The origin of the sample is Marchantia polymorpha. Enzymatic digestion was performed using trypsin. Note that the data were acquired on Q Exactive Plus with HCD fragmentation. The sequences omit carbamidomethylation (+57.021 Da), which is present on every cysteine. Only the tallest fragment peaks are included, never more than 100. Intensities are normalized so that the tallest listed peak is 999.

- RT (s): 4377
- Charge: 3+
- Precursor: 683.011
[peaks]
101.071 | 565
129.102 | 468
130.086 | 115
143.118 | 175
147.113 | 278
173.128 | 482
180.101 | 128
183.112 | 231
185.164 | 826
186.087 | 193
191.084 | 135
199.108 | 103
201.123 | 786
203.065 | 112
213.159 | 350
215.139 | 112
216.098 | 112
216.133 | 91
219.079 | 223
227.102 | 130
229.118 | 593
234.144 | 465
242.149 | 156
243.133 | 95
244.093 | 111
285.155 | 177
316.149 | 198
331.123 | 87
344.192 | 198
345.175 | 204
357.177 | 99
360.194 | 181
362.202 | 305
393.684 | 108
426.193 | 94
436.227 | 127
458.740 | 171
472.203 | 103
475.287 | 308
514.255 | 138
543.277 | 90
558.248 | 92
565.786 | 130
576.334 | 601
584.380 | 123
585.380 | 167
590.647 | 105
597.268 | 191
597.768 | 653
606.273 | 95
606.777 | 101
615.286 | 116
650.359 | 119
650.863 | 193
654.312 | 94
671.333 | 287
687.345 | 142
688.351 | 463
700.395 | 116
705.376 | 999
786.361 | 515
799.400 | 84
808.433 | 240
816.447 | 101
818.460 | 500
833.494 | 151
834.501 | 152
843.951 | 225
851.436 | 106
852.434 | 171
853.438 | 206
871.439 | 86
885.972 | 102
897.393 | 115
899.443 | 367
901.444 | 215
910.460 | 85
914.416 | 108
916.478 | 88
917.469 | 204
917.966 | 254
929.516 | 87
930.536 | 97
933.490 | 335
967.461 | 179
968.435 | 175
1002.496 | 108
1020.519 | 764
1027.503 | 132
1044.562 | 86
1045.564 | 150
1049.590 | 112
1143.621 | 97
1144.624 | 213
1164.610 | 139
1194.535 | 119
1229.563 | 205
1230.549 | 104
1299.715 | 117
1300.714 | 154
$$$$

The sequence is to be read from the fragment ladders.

A neutral mass of 2046.011 Da follows from the precursor at m/z 683.011 with charge 3+.

y ions: C-terminus first, starting mass water plus a proton (19.018):
y1 147.113: +128.095 = K
y2 234.144: +87.031 = S
y3 362.202: +128.058 = Q
y4 475.287: +113.085 = L/I
y5 576.334: +101.047 = T
y6 705.376: +129.042 = E
y7 818.460: +113.084 = L/I
y8 933.490: +115.030 = D
y9 1020.519: +87.029 = S
The last y ion falls 1026.50 short of MH+, which corresponds to a gap (residues unknown)

b ions: N-terminus first, starting mass one proton (1.007):
b2 229.118: +228.111 = a gap, perhaps D + L/I, or E + V, or M + P
b3 357.177: +128.059 = Q
b4 472.203: +115.026 = D
b6 671.333: +199.130 = a gap, perhaps A + K
b7 786.361: +115.028 = D
b8 899.443: +113.082 = L/I
b9 1027.503: +128.060 = Q
b11 1229.563: +202.060 = a gap, perhaps A + M, or D + S

Reading, N- to C-terminus: [gap 228.111]QD[gap 199.130]DLQSDLETLQSK (unresolved stretches are given as masses). L is written for L/I.

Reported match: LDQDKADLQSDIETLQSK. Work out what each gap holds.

Gap 228.111 -> LD (228.111)
Gap 199.130 -> KA (199.132)
Peptide mass: 2046.012 Da (calculated).

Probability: 0.99
Identified fragments: y6 (705.376), a2 (201.123), y9 (1020.519), y5 (576.334), b2 (229.118), Q immonium (101.071), b7 (786.361), y7 (818.460), y1-H2O (129.102), y2 (234.144), y6-NH3 (688.351), b8 (899.443), y8 (933.490), y4 (475.287), y3 (362.202), b6 (671.333), y1 (147.113), y16-NH3 2+ (901.444), b11 (1229.563), y3-NH3 (345.175), y3-H2O (344.192), internal-SDI (316.149), y17 2+ (967.461), internal-LQ (242.149), b9 2+ (514.255), b9 (1027.503), y10-H2O 2+ (565.786), b11 2+ (615.286), y1-NH3 (130.086), internal-QS (216.098), internal-TL (215.139), internal-SD (203.065), internal-DQ (244.093), b7 2+ (393.684), b4 (472.203), b11-NH3 2+ (606.777), b3 (357.177), internal-IE (243.133), b11-H2O 2+ (606.273), b6-NH3 (654.312), y2-H2O (216.133), internal-QSD (331.123)